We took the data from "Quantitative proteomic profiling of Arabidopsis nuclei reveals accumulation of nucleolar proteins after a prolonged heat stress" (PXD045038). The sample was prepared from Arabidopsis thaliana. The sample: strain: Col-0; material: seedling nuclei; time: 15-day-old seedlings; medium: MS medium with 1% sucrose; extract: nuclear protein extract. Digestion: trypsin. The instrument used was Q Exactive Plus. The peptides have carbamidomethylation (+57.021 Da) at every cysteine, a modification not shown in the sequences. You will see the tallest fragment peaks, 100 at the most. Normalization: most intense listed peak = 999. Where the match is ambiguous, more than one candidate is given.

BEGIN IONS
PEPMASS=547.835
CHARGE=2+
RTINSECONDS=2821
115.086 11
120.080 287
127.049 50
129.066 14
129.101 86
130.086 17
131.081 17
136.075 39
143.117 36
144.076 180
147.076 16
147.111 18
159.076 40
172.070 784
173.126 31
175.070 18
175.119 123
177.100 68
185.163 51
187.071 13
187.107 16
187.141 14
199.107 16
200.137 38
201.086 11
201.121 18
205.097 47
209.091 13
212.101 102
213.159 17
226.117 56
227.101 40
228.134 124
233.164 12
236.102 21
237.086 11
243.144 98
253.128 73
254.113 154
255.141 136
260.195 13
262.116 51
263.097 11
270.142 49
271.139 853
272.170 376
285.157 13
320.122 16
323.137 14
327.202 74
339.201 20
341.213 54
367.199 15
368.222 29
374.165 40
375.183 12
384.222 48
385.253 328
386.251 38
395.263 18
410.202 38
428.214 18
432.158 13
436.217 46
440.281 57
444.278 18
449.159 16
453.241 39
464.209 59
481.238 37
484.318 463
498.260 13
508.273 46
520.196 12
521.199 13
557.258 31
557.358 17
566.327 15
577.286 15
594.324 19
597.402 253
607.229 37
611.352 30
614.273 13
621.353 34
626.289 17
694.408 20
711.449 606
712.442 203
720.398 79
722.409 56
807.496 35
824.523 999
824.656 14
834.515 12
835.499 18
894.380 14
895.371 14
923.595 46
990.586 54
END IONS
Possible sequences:
1) NGVLNLVIPR - secure
Modifications: none; Chemical formula: C49H87N15O13; Monoisotopic mass: 1093.6608 Da; Backbone bonds with an ion: 8 of 9; Measured neutral mass: 1093.655 Da; Residues the ladder does not order: N1-G2
Annotated peaks:
a2: 144.076
b2: 172.070
y1: 175.119
int(VL-CO): 185.163
int(LN-CO): 200.137
int(VL): 213.159
int(LN): 228.134
a3: 243.144
b3-H2O: 253.128
b3-NH3: 254.113
y2-NH3: 255.141
b3: 271.139
y2: 272.170
int(VLN): 327.202
b4-NH3: 367.199
y3-NH3: 368.222
b4: 384.222
y3: 385.253
int(VLNL): 440.281
b5-NH3: 481.238
y4: 484.318
b5: 498.260
b6-NH3: 594.324
y5: 597.402
b6: 611.352
y6-NH3: 694.408
y6: 711.449
y7-NH3: 807.496
y7: 824.523
y8: 923.595